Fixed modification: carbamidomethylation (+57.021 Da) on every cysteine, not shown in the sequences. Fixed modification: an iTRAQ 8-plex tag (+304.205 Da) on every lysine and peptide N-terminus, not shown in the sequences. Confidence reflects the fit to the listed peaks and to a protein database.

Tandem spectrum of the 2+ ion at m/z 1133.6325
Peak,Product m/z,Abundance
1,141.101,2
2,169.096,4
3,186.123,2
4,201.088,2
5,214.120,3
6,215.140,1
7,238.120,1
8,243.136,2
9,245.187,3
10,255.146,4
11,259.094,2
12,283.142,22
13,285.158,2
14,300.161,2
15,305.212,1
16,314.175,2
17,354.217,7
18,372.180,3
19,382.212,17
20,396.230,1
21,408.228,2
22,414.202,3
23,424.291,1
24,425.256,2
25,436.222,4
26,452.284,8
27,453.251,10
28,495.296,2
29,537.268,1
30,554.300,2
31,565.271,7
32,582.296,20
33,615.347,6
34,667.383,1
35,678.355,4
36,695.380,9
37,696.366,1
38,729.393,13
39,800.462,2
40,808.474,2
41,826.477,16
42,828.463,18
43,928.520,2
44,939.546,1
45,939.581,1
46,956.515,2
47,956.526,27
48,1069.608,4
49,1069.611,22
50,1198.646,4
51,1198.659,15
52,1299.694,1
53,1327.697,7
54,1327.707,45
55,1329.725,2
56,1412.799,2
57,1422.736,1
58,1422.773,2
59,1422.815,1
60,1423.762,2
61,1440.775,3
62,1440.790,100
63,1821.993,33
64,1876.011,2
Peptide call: FYNVQIEELPANVAELL
P(correct): 0.99
Next best: none
Modified residues: only the fixed ones
Calculated monoisotopic mass: 2265.2200 Da
Precursor error: +13.4 ppm
Matched intensity: 39%
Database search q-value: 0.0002
Residues the ladder does not order: P10-V13, A14-E15
Peaks accounted for: 1821.993 [b13+] | 283.142 [internal PAN] | 828.463 [b4+] | 382.212 [internal PANV] | 826.477 [y8+] | 729.393 [b3+] | 453.251 [internal PANVA] | 452.284 [b1+] | 1327.697 [b8+] | 615.347 [b2+] | 1198.646 [b7+] | 1069.608 [b6+] | 1440.775 [b9+] | 245.187 [y2+] | 372.180 [internal IEE] | 414.202 [internal NVAE] | 285.158 [internal ANV] | 1422.773 [b9-H2O+] | 314.175 [internal AEL] | 1876.011 [b14-NH3+] | 808.474 [y8-H2O+] | 800.462 [a4+] | 928.520 [a5+] | 956.515 [b5+] | 1423.762 [b9-NH3+] | 1299.694 [a8+] | 305.212 [cleaved tag] | 424.291 [a1+] | 939.546 [y9+]

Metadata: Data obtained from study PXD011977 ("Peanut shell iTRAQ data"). Material from Arachis hypogaea was analysed. Experimental condition: run type: fraction series; material: shell; extract: high-pH reversed-phase peptide fraction; itraq channels: mixed treatment conditions. Digest: trypsin. Data acquired on TripleTOF 5600.